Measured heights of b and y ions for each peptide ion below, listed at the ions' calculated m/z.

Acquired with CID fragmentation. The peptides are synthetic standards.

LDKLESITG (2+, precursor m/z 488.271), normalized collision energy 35
177.09 38 y2
229.12 8 b2
290.17 4 y3
300.17 1 b5^2+
357.21 8 b3
377.20 27 y4
400.23 6 b7^2+
431.73 2 y8^2+
450.76 98 b8^2+
470.30 41 b4
506.25 9 y5
599.34 71 b5
619.33 16 y6
686.37 11 b6
747.42 20 y7
799.46 100 b7
862.45 5 y8

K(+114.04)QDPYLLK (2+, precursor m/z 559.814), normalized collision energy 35
260.20 14 y2
371.20 15 b2
373.28 7 y3
374.72 3 y6^2+
430.22 3 b6^2+
486.23 73 b3
486.76 14 b7^2+
536.34 2 y4
633.40 100 y5
746.35 7 b5
748.42 44 y6
859.43 24 b6
876.48 5 y7
972.51 24 b7

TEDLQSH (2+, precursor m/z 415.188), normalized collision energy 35
156.08 3 y1
231.10 44 b2
243.11 4 y2
300.14 2 y5^2+
346.12 9 b3
364.66 4 y6^2+
371.17 9 y3
459.21 4 b4
484.25 8 y4
587.27 4 b5
599.28 100 y5
674.30 2 b6
728.32 3 y6

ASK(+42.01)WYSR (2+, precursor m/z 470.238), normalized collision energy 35
159.08 4 b2
175.12 5 y1
258.13 5 b4^2+
262.15 26 y2
329.18 22 b3
383.18 2 b6^2+
391.20 97 y5^2+
425.21 49 y3
434.72 33 y6^2+
515.26 17 b4
611.29 100 y4
678.32 13 b5
765.36 3 b6
781.40 21 y5
868.43 1 y6

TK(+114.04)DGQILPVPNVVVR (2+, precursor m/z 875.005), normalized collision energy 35
274.19 1 y2
344.19 6 b2
373.26 5 y3
459.22 9 b3
472.32 3 y4
496.82 1 y9^2+
516.24 2 b4
533.80 1 b9^2+
582.32 1 b10^2+
586.37 2 y5
644.30 13 b5
645.90 1 y12^2+
683.42 100 y6
688.88 1 b12^2+
703.41 2 y13^2+
738.41 1 b13^2+
757.38 41 b6
782.49 5 y7
787.95 2 b14^2+
824.48 4 y14^2+
879.54 76 y8
967.52 2 b8
992.63 79 y9
1066.59 56 b9
1105.71 27 y10
1163.64 5 b10
1233.77 3 y11
1277.68 2 b11
1290.79 14 y12
1376.75 5 b12
1405.82 15 y13
1475.82 2 b13
1574.89 7 b14

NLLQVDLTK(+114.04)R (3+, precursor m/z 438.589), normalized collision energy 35
228.13 9 b2
316.20 5 y4^2+
341.22 3 b3
373.71 3 y5^2+
417.26 3 y2
423.25 5 y6^2+
469.28 3 b4
487.27 7 y7^2+
518.30 4 y3
543.82 100 y8^2+
570.32 1 b9^2+
600.36 6 y9^2+
631.39 6 y4
683.37 2 b6
746.42 2 y5
845.48 2 y6

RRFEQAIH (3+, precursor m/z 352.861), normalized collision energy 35
156.08 50 y1
157.11 4 b2^2+
269.16 2 y2
295.16 8 b4^2+
340.20 3 y3
359.19 6 b5^2+
394.71 70 b6^2+
450.74 3 y7^2+
451.25 100 b7^2+
460.28 14 b3
468.26 1 y4
788.42 1 b6

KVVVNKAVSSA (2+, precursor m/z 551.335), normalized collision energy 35
177.09 3 y2
228.17 10 b2
264.12 11 y3
327.24 16 b3
363.19 2 y4
370.24 2 b7^2+
419.78 10 b8^2+
426.31 19 b4
434.22 3 y5
437.75 28 y9^2+
463.30 8 b9^2+
487.29 3 y10^2+
506.81 17 b10^2+
540.35 4 b5
562.32 8 y6
668.45 13 b6
676.36 33 y7
739.48 11 b7
775.43 44 y8
838.55 49 b8
874.50 100 y9
925.58 8 b9
973.57 48 y10

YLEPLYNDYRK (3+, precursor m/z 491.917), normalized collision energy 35
277.15 16 b2
406.20 6 b3
429.71 1 y6^2+
466.28 1 y3
534.78 34 y8^2+
599.30 100 y9^2+
655.84 20 y10^2+

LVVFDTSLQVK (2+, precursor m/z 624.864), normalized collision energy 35
213.16 28 b2
246.18 5 y2
312.23 19 b3
374.24 9 y3
459.30 7 b4
487.32 10 y4
518.79 40 y9^2+
568.32 1 y10^2+
574.32 22 b5
675.37 25 b6
762.40 5 b7
790.43 45 y7
875.49 5 b8
937.50 81 y8
1003.55 10 b9
1036.57 100 y9
1102.61 10 b10
1135.64 1 y10

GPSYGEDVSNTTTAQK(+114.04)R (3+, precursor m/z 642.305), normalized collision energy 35
242.11 4 b3
308.68 1 y4^2+
359.20 11 y5^2+
405.18 5 b4
409.73 5 y6^2+
417.26 8 y2
460.25 4 y7^2+
462.20 2 b5
517.27 5 y8^2+
545.32 26 y3
560.79 16 y9^2+
591.24 8 b6
610.32 7 y10^2+
616.35 25 y4
667.84 10 y11^2+
706.27 4 b7
717.40 31 y5
732.36 10 y12^2+
760.87 100 y13^2+
805.34 6 b8
818.45 12 y6
842.40 21 y14^2+
875.90 1 b16^2+
885.92 24 y15^2+
892.37 2 b9
919.50 5 y7
1006.41 2 b10
1033.54 1 y8
1107.46 1 b11
1120.57 2 y9
1208.51 1 b12

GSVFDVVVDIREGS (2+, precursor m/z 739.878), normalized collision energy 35
244.13 2 b3
292.11 4 y3
391.20 3 b4
437.74 1 y8^2+
448.22 62 y4
487.27 1 y9^2+
506.22 10 b5
561.30 32 y5
594.32 11 b11^2+
605.29 33 b6
618.32 4 y11^2+
658.85 24 b12^2+
667.85 3 y12^2+
676.33 78 y6
687.36 56 b13^2+
704.36 36 b7
711.37 100 y13^2+
775.39 64 y7
803.43 29 b8
874.46 55 y8
918.46 19 b9
973.53 12 y9
1031.54 39 b10
1088.56 11 y10
1187.64 24 b11
1235.63 6 y11
1316.68 1 b12